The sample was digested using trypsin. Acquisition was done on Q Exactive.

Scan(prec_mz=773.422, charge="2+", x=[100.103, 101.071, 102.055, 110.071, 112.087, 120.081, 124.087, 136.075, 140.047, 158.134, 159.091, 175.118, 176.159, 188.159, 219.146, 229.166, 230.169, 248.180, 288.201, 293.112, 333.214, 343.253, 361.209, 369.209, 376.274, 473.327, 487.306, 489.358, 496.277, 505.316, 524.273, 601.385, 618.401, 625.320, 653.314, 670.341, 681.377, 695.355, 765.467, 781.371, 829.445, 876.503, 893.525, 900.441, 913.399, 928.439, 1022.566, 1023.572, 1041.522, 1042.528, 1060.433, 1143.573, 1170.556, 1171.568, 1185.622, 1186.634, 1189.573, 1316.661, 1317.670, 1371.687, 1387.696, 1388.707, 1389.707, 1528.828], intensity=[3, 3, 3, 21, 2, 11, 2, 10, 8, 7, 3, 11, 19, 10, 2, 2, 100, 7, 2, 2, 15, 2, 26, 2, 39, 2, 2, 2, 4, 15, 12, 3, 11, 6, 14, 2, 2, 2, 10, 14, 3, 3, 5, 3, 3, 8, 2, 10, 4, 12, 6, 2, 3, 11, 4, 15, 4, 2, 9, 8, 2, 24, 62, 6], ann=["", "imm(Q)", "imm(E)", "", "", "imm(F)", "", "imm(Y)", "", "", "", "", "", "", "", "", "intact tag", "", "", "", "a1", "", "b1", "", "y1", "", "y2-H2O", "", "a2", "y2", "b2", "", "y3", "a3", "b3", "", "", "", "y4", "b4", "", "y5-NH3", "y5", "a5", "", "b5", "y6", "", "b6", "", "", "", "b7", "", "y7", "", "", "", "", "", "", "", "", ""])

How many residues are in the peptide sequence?
The peptide is 8 residues long.

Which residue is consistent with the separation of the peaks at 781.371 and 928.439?
The gap is 147.068, which matches phenylalanine (F), residue mass 147.068.

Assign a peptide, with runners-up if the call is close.
(tmt)-MYEQFLEK(tmt)
Posterior probability: 0.99
Alternatives: none